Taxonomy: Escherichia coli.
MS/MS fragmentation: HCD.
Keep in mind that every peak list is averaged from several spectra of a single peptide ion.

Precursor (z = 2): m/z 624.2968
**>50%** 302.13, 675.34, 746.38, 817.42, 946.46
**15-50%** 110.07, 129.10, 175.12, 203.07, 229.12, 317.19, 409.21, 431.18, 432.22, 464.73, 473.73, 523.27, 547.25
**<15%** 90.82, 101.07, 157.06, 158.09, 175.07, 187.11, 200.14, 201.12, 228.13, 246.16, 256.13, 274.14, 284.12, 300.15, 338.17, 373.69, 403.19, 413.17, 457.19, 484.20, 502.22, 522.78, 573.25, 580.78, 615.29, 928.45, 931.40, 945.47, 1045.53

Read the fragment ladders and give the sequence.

The precursor is at m/z 624.2968, its charge is 2+, and its neutral mass is 1246.579 Da.

y series, C-terminal end first, starting from the mass of water plus a proton (19.018):
y1 175.12: +156.10 = R
y2 246.16: +71.04 = A
y3 317.19: +71.03 = A
y4 432.22: +115.03 = D
y5 547.25: +115.03 = D
y6 675.34: +128.09 = K
y7 746.38: +71.04 = A
y8 817.42: +71.04 = A
y9 946.46: +129.04 = maybe E
y10 1045.53: +99.07 = V
From the last y ion to the whole peptide (MH+): 202.06 = possibly D + S

b ladder (N-terminus first), start = proton (1.007):
b2 203.07: +202.06 = possibly A + M, or C + V, or D + S
b3 302.13: +99.06 = V
b4 431.18: +129.05 = maybe E
b5 502.22: +71.04 = A
b6 573.25: +71.03 = A
b 931.40: +358.15 = a gap, not read here
From the final b ion to the full peptide (MH+, water subtracted): 298.18 = a gap, not read here

These singly charged ions give only part of the sequence: <202.06>V<129.05>AAKDDAAR.

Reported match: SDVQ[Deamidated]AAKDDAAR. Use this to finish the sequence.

SD accounts for the 202.06 gap (calc. 202.059).
Q[Deamidated] accounts for the 129.05 gap (calc. 129.043).
Calculated mass 1246.579 Da; observed 1246.579 Da.

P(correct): 99%
Peak labels: y1-NH3 158.09; a2 175.07; y1 175.12; int AK 200.14; int VQ[Deamidated]-CO 201.12; b2 203.07; int VQ[Deamidated] 229.12; y2 246.16; a3 274.14; b3-H2O 284.12; int VQ[Deamidated]A 300.15; b3 302.13; y3 317.19; y6^2 338.17; y7^2 373.69; a4 403.19; y8^2 409.21; b4-H2O 413.17; b4 431.18; y4 432.22; y9-H2O^2 464.73; y9^2 473.73; b5-H2O 484.20; b5 502.22; y10^2 523.27; y5 547.25; b6 573.25; y11^2 580.78; p-H2O^2 615.29; y6 675.34; y7 746.38; y8 817.42; y9-H2O 928.45; b9 931.40; y9 946.46; y10 1045.53